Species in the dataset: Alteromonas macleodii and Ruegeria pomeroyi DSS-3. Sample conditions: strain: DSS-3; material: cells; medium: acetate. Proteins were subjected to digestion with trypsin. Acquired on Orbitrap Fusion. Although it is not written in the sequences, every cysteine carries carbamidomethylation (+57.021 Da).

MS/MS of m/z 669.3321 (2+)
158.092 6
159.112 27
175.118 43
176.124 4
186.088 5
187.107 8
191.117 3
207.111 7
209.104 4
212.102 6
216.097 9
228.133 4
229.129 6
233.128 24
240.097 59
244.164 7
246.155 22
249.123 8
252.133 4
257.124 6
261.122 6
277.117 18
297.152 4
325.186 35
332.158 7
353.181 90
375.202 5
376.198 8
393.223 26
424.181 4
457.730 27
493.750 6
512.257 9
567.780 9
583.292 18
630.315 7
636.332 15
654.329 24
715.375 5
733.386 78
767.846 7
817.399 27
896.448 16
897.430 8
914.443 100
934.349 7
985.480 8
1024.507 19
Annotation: {"y1 +R": 175.12, "y2 +A": 246.16, "y3 +E": 375.20, "y4 +H": 512.26, "y5 +A": 583.29, "y6 +A": 654.33, "y7 +Y": 817.40, "y8 +P": 914.44, "y8 2+": 457.73, "y9 +A": 985.48, "b2 +(-17.03)-QQ": 240.10, "b3 +L": 353.18, "y1-NH3": 158.09, "y2-NH3": 229.13, "y8-NH3": 897.43, "a2": 212.10, "a3": 325.19, "internal AH": 209.10, "internal PY-CO": 233.13, "internal PY": 261.12, "internal APY": 332.16}
Sequence: (-17.03)-QQLAPYAAHEAR [99%]
Share of listed intensity explained: 62%
Backbone bonds with an ion: 10 of 11
Protein match: Glycosyl transferase CAP10 domain-containing protein (SPO0898, Q5LV04)
Species: Ruegeria pomeroyi
Observed mass: 1336.650 Da
Order not shown by the fragments: Q1-Q2
Likely co-fragmented peptide: SVQGAYPPGSTFK (2+, m/z 669.84): b2 187.11, y6 636.33, y7 733.39, y8 896.45, y10 1024.51